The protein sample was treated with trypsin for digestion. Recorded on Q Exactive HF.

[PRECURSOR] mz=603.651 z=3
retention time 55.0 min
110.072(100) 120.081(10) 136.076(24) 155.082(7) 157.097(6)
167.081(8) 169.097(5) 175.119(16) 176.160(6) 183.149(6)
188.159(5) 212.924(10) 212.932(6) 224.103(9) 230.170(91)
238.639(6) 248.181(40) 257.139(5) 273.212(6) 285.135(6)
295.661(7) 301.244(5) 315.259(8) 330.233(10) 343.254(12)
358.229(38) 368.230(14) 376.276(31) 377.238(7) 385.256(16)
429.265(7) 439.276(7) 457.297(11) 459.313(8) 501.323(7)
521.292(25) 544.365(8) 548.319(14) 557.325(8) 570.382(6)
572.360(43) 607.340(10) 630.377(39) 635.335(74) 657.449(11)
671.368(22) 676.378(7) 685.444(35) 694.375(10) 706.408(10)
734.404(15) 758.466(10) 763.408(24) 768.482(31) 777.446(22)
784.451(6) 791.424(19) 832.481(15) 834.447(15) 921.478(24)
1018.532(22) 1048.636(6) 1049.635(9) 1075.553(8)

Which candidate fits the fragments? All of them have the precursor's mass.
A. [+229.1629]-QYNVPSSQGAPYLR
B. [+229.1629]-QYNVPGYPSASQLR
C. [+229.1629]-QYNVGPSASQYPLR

Answer: C ([+229.1629]-QYNVGPSASQYPLR).

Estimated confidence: 0.99
Explained peaks: 136.076 (immonium Y); 175.119 (y1); 230.170 (cleaved tag); 330.233 (a1); 358.229 (b1); 368.230 (y3-NH3); 385.256 (y3); 521.292 (b2); 548.319 (y4); 607.340 (a3); 635.335 (b3); 676.378 (y5); 706.408 (a4); 734.404 (b4); 763.408 (y6); 791.424 (b5); 834.447 (y7); 921.478 (y8); 1018.532 (y9); 1075.553 (y10)